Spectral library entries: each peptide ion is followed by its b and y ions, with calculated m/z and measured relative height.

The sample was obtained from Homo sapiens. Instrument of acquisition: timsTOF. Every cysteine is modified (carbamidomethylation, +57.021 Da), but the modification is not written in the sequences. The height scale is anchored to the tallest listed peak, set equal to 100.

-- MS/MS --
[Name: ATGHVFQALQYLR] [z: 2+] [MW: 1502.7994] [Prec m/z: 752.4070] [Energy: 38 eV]
|| mz || rel. int. [%] || annotation ||
|| 230.1135 || 51 || b3 ||
|| 367.1725 || 54 || b4 ||
|| 451.2664 || 42 || y3 ||
|| 466.2408 || 71 || b5 ||
|| 579.3250 || 84 || y4 ||
|| 613.3093 || 100 || b6 ||
|| 692.4090 || 65 || y5 ||
|| 741.3679 || 31 || b7 ||
|| 763.4461 || 30 || y6 ||
|| 812.4050 || 22 || b8 ||
|| 891.5047 || 65 || y7 ||
|| 925.4890 || 19 || b9 ||
|| 1038.5731 || 37 || y8 ||
|| 1137.6415 || 42 || y9 ||

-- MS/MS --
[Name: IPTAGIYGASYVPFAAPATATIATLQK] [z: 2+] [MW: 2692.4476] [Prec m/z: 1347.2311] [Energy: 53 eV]
|| mz || rel. int. [%] || annotation ||
|| 211.1441 || 57 || b2 ||
|| 440.2504 || 100 || b5 ||
|| 489.3031 || 96 || y4 ||
|| 553.3344 || 77 || b6 ||
|| 560.3402 || 73 || y5 ||
|| 673.4243 || 55 || y6 ||
|| 716.3978 || 33 || b7 ||
|| 773.4192 || 56 || b8 ||
|| 774.4720 || 34 || y7 ||
|| 844.4564 || 47 || b9 ||
|| 931.4883 || 48 || b10 ||
|| 1094.5516 || 93 || b11 ||
|| 1114.6466 || 55 || y11 ||
|| 1185.6837 || 47 || y12 ||
|| 1193.6201 || 77 || b12 ||
|| 1500.8420 || 85 || y15 ||
|| 1508.7784 || 37 || b15 ||

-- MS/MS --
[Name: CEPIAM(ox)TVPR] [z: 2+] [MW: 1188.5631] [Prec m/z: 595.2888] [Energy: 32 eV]
|| mz || rel. int. [%] || annotation ||
|| 272.1717 || 47 || y2 ||
|| 290.0805 || 30 || b2 ||
|| 371.2401 || 13 || y3 ||
|| 472.2878 || 26 || y4 ||
|| 500.2173 || 21 || b4 ||
|| 619.3232 || 34 || y5 ||
|| 690.3604 || 36 || y6 ||
|| 803.4444 || 30 || y7 ||
|| 900.4971 || 100 || y8 ||

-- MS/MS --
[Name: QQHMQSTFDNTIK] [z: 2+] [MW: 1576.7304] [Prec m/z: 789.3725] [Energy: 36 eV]
|| mz || rel. int. [%] || annotation ||
|| 394.1833 || 36 || b3 ||
|| 475.2875 || 76 || y4 ||
|| 525.2238 || 54 || b4 ||
|| 838.4305 || 59 || y7 ||
|| 925.4625 || 59 || y8 ||
|| 1103.4575 || 82 || b9 ||
|| 1184.5616 || 83 || y10 ||
|| 1321.6205 || 100 || y11 ||
|| 1431.6322 || 35 || b12 ||

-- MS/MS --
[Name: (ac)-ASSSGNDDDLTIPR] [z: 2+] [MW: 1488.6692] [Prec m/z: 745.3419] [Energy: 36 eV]
|| mz || rel. int. [%] || annotation ||
|| 272.1717 || 100 || y2 ||
|| 288.1190 || 22 || b3 ||
|| 375.1510 || 54 || b4 ||
|| 385.2558 || 85 || y3 ||
|| 432.1725 || 61 || b5 ||
|| 486.3035 || 41 || y4 ||
|| 546.2155 || 17 || b6 ||
|| 599.3875 || 80 || y5 ||
|| 714.4145 || 95 || y6 ||
|| 776.2693 || 49 || b8 ||
|| 829.4414 || 35 || y7 ||
|| 891.2963 || 69 || b9 ||
|| 944.4683 || 54 || y8 ||
|| 1004.3803 || 38 || b10 ||
|| 1058.5112 || 60 || y9 ||
|| 1105.4280 || 89 || b11 ||
|| 1115.5327 || 56 || y10 ||
|| 1202.5648 || 26 || y11 ||
|| 1218.5121 || 48 || b12 ||
|| 1289.5968 || 48 || y12 ||

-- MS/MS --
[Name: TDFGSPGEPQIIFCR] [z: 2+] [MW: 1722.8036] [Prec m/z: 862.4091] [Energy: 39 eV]
|| mz || rel. int. [%] || annotation ||
|| 335.1496 || 36 || y2 ||
|| 364.1503 || 40 || b3 ||
|| 421.1718 || 42 || b4 ||
|| 482.2180 || 82 || y3 ||
|| 508.2038 || 90 || b5 ||
|| 595.3021 || 41 || y4 ||
|| 605.2566 || 13 || b6 ||
|| 662.2780 || 29 || b7 ||
|| 708.3862 || 44 || y5 ||
|| 791.3206 || 19 || b8 ||
|| 933.4975 || 63 || y7 ||
|| 1062.5400 || 36 || y8 ||
|| 1119.5615 || 23 || y9 ||
|| 1129.5160 || 25 || b11 ||
|| 1216.6143 || 100 || y10 ||
|| 1242.6001 || 17 || b12 ||
|| 1303.6464 || 16 || y11 ||
|| 1360.6678 || 14 || y12 ||
|| 1507.7362 || 14 || y13 ||

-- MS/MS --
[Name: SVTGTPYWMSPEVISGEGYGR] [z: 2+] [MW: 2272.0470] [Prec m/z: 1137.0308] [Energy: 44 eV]
|| mz || rel. int. [%] || annotation ||
|| 446.2245 || 76 || b5 ||
|| 452.2252 || 53 || y4 ||
|| 638.2892 || 61 || y6 ||
|| 706.3406 || 49 || b7 ||
|| 725.3213 || 47 || y7 ||
|| 838.4053 || 53 || y8 ||
|| 892.4199 || 34 || b8 ||
|| 1023.4604 || 21 || b9 ||
|| 1066.5164 || 100 || y10 ||
|| 1110.4924 || 22 || b10 ||
|| 1163.5691 || 48 || y11 ||
|| 1250.6012 || 43 || y12 ||
|| 1381.6416 || 39 || y13 ||
|| 1435.6562 || 52 || b13 ||
|| 1567.7209 || 63 || y14 ||

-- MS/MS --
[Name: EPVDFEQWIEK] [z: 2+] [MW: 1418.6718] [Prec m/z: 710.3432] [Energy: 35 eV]
|| mz || rel. int. [%] || annotation ||
|| 276.1554 || 33 || y2 ||
|| 389.2395 || 13 || y3 ||
|| 441.1980 || 23 || b4 ||
|| 575.3188 || 100 || y4 ||
|| 588.2664 || 22 || b5 ||
|| 703.3774 || 66 || y5 ||
|| 717.3090 || 18 || b6 ||
|| 832.4199 || 68 || y6 ||
|| 845.3676 || 12 || b7 ||
|| 979.4883 || 68 || y7 ||
|| 1031.4469 || 28 || b8 ||
|| 1094.5153 || 46 || y8 ||
|| 1144.5310 || 20 || b9 ||
|| 1193.5837 || 12 || y9 ||

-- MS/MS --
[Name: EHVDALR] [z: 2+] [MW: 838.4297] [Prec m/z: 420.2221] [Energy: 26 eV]
|| mz || rel. int. [%] || annotation ||
|| 359.2401 || 36 || y3 ||
|| 366.1772 || 100 || b3 ||
|| 474.2671 || 42 || y4 ||
|| 481.2041 || 46 || b4 ||
|| 573.3355 || 29 || y5 ||
|| 665.3253 || 57 || b6 ||

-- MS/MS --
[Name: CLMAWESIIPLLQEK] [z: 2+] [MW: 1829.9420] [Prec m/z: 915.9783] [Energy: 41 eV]
|| mz || rel. int. [%] || annotation ||
|| 274.1220 || 51 || b2 ||
|| 404.2140 || 30 || y3 ||
|| 405.1625 || 100 || b3 ||
|| 476.1996 || 54 || b4 ||
|| 517.2980 || 66 || y4 ||
|| 630.3821 || 47 || y5 ||
|| 662.2789 || 47 || b5 ||
|| 727.4349 || 74 || y6 ||
|| 791.3215 || 63 || b6 ||
|| 840.5189 || 56 || y7 ||
|| 878.3535 || 30 || b7 ||
|| 953.6030 || 32 || y8 ||
|| 991.4376 || 21 || b8 ||
|| 1040.6350 || 51 || y9 ||
|| 1104.5216 || 59 || b9 ||
|| 1169.6776 || 34 || y10 ||
|| 1355.7570 || 56 || y11 ||
|| 1426.7941 || 67 || y12 ||

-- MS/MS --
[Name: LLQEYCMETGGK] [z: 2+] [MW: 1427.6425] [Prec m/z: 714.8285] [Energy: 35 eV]
|| mz || rel. int. [%] || annotation ||
|| 227.1754 || 35 || b2 ||
|| 355.2340 || 49 || b3 ||
|| 362.2034 || 27 || y4 ||
|| 484.2766 || 50 || b4 ||
|| 491.2460 || 31 || y5 ||
|| 622.2865 || 60 || y6 ||
|| 647.3399 || 10 || b5 ||
|| 782.3171 || 100 || y7 ||
|| 807.3705 || 19 || b6 ||
|| 945.3805 || 53 || y8 ||
|| 1067.4536 || 17 || b8 ||
|| 1074.4231 || 44 || y9 ||
|| 1168.5013 || 12 || b9 ||
|| 1202.4817 || 39 || y10 ||
|| 1315.5657 || 17 || y11 ||

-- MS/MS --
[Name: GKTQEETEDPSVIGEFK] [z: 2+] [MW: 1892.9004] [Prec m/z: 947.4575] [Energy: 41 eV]
|| mz || rel. int. [%] || annotation ||
|| 294.1812 || 52 || y2 ||
|| 423.2238 || 69 || y3 ||
|| 480.2453 || 100 || y4 ||
|| 544.2726 || 28 || b5 ||
|| 593.3293 || 41 || y5 ||
|| 673.3151 || 89 || b6 ||
|| 774.3629 || 77 || b7 ||
|| 876.4825 || 46 || y8 ||
|| 903.4054 || 37 || b8 ||
|| 991.5095 || 77 || y9 ||
|| 1018.4324 || 91 || b9 ||
|| 1221.5997 || 35 || y11 ||
|| 1350.6423 || 82 || y12 ||
|| 1414.6697 || 52 || b13 ||
|| 1479.6849 || 39 || y13 ||
|| 1600.7336 || 24 || b15 ||

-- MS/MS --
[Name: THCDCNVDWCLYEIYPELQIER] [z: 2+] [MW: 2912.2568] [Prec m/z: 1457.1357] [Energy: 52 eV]
|| mz || rel. int. [%] || annotation ||
|| 514.1714 || 89 || b4 ||
|| 884.4836 || 43 || y7 ||
|| 887.3135 || 100 || b7 ||
|| 1002.3404 || 42 || b8 ||
|| 1047.5470 || 84 || y8 ||

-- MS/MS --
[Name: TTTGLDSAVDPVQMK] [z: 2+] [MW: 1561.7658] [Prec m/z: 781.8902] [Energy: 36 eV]
|| mz || rel. int. [%] || annotation ||
|| 278.1533 || 64 || y2 ||
|| 361.1718 || 98 || b4 ||
|| 406.2119 || 39 || y3 ||
|| 474.2558 || 49 || b5 ||
|| 589.2828 || 65 || b6 ||
|| 602.3331 || 83 || y5 ||
|| 676.3148 || 19 || b7 ||
|| 717.3600 || 24 || y6 ||
|| 747.3519 || 65 || b8 ||
|| 816.4284 || 87 || y7 ||
|| 846.4203 || 31 || b9 ||
|| 887.4655 || 100 || y8 ||
|| 961.4473 || 26 || b10 ||
|| 974.4976 || 29 || y9 ||
|| 1089.5245 || 81 || y10 ||
|| 1202.6085 || 72 || y11 ||
|| 1259.6300 || 35 || y12 ||
|| 1360.6777 || 48 || y13 ||